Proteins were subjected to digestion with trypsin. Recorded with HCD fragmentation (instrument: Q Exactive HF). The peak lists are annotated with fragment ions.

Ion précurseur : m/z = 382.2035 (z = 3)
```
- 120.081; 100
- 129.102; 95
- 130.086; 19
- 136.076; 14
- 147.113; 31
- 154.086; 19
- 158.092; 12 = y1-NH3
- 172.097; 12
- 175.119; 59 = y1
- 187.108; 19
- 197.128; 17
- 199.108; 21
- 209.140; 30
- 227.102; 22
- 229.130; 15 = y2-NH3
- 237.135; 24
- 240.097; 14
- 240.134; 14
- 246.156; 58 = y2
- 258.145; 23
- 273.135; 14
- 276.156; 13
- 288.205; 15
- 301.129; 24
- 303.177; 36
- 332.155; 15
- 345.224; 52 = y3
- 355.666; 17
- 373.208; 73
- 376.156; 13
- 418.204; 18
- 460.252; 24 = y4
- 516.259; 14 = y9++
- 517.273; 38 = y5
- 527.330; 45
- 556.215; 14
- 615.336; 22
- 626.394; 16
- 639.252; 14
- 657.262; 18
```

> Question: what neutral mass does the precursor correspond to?
1143.589 Da, which is the difference m/z − 1.00728 multiplied by 3.

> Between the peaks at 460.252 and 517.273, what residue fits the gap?
A gap of 57.021 fits glycine (G), residue mass 57.021.

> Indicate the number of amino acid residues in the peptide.
Its length is 10 residues.

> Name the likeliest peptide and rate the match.
LKEQEGDVAR
Estimated confidence: confident, 99%

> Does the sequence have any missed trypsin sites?
The missed-cleavage count is 1, with no cut after K2.

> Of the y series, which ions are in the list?
y1, y2, y3, y4, y5 and y9.

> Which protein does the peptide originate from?
Bcl-2-like protein 10 (BCL2L10, Q9HD36), residues 127 to 136.